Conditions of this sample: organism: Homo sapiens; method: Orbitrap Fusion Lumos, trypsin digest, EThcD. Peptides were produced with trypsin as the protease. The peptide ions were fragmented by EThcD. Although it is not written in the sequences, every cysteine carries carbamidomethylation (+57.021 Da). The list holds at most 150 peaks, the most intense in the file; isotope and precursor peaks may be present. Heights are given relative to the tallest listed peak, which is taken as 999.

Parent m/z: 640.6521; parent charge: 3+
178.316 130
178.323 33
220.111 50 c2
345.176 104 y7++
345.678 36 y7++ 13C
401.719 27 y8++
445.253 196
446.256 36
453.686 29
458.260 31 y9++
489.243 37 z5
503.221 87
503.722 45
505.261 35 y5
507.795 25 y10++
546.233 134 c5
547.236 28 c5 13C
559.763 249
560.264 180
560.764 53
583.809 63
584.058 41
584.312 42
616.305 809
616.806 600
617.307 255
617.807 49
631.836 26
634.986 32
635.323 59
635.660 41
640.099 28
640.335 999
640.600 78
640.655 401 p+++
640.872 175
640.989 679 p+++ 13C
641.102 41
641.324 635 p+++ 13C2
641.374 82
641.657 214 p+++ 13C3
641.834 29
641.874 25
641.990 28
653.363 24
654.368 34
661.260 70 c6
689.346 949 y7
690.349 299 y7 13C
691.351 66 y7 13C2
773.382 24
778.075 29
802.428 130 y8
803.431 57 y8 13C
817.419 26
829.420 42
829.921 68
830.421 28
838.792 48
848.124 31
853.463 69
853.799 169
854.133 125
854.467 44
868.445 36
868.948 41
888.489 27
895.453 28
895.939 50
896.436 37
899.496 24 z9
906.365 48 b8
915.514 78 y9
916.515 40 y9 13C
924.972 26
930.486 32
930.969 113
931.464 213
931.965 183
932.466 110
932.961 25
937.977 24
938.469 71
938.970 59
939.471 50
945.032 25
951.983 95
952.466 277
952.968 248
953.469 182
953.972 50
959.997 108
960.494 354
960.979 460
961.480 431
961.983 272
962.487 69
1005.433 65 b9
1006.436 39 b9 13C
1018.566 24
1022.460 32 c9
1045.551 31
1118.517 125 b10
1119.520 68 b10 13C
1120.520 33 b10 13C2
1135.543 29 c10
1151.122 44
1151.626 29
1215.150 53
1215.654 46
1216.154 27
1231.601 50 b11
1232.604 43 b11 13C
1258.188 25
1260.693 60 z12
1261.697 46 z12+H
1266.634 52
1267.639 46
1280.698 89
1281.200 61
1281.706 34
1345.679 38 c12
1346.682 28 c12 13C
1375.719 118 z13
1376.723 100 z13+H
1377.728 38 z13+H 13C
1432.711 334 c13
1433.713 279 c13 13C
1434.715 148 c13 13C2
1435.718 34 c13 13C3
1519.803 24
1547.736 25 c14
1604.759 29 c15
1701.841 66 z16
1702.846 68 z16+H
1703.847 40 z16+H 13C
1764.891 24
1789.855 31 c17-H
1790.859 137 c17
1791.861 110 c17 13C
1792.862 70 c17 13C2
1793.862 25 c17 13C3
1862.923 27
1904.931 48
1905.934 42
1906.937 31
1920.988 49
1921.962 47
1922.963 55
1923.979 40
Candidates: {"MANPDDYVVLIPSDGSVK": "secure"}
PTMs: none
Molecular formula: C84H134N20O29S
Monoisotopic mass: 1918.9346 Da
Matched intensity: 40%
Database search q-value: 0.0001
Precursor neutral mass: 1918.934 Da